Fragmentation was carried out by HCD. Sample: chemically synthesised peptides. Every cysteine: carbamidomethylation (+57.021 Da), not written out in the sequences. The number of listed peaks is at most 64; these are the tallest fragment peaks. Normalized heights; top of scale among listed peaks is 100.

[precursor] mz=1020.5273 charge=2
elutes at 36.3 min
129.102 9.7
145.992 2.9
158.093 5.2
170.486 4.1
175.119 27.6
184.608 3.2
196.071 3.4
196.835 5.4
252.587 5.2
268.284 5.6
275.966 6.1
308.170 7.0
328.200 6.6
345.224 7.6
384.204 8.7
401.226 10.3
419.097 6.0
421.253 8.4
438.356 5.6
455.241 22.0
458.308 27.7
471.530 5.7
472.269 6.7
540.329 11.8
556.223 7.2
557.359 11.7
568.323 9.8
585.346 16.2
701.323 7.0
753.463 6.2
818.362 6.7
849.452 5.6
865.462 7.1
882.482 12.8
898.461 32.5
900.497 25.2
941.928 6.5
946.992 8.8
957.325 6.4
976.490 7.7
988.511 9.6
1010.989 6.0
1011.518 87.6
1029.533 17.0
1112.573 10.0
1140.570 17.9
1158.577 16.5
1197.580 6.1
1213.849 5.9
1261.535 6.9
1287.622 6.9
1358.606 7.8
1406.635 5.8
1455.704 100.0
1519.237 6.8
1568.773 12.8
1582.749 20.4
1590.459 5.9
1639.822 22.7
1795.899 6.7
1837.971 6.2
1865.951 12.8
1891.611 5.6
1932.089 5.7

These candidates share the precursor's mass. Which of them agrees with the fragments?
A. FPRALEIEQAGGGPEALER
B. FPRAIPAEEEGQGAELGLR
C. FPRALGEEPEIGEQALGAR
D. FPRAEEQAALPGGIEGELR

B - FPRAIPAEEEGQGAELGLR. Matches (b and y ions) = 11 for A, 22 for B, 11 for C and 9 for D.

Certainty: confident
Peak assignments: 158.09 [y1-NH3], 175.12 [y1], 328.20 [y3-NH3], 345.22 [y3], 384.20 [b3-NH3], 401.23 [b3], 455.24 [b4-NH3], 458.31 [y4], 472.27 [b4], 556.22 [int(PAEEE)], 568.32 [b5-NH3], 585.35 [b5], 865.46 [b8-NH3], 882.48 [b8], 898.46 [y17^2+], 900.50 [y9], 946.99 [y18^2+], 1011.52 [b9], 1029.53 [y10], 1112.57 [a10], 1140.57 [b10], 1158.58 [y11], 1197.58 [b11], 1287.62 [y12], 1455.70 [y14], 1568.77 [y15], 1582.75 [b15], 1639.82 [y16], 1795.90 [y17], 1865.95 [b18]